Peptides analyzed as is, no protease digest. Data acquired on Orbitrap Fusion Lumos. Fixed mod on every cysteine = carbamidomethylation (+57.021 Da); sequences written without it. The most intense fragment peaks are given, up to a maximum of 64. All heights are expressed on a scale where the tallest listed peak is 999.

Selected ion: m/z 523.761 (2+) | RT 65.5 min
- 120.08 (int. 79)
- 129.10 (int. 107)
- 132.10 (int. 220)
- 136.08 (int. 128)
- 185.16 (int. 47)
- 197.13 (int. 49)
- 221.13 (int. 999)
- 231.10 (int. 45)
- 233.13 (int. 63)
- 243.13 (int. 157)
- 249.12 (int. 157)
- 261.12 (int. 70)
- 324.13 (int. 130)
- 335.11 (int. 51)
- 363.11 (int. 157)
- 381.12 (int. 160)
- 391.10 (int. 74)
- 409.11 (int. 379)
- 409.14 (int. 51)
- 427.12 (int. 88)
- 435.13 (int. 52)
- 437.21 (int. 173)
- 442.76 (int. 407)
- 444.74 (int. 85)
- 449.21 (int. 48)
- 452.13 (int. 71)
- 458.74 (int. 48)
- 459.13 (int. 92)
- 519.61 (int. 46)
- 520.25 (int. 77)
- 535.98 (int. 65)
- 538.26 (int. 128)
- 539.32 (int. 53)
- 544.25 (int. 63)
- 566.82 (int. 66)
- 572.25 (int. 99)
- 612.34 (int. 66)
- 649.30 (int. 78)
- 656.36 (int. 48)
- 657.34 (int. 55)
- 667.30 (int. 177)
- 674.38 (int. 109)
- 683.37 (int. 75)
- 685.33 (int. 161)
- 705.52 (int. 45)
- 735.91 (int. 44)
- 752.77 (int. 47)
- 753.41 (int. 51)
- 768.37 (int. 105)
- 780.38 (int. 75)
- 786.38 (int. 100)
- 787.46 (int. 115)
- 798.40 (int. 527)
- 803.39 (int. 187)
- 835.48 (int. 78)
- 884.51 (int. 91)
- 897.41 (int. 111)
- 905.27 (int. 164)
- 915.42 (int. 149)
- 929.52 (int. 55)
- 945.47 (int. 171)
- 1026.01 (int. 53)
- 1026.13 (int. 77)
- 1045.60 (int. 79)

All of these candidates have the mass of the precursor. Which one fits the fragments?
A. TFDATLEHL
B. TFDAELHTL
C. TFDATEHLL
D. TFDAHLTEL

TFDAHLTEL, listed as D. Count the b and y ions that match: 7 for A, 7 for B, 7 for C and 10 for D.

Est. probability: 0.99
Interpreted peaks:
m/z 132.10: y1
m/z 612.34: y5
m/z 683.37: y6
m/z 798.40: y7
m/z 945.47: y8
m/z 249.12: b2
m/z 572.25: b5
m/z 685.33: b6
m/z 786.38: b7
m/z 915.42: b8
m/z 243.13: y2-H2O
m/z 780.38: y7-H2O
m/z 768.37: b7-H2O
m/z 897.41: b8-H2O
m/z 449.21: b8-H2O(2+)
m/z 221.13: a2
m/z 544.25: a5
m/z 657.34: a6
m/z 231.10: internal-TE
m/z 324.13: internal-DAH
m/z 437.21: internal-DAHL
m/z 120.08: immonium F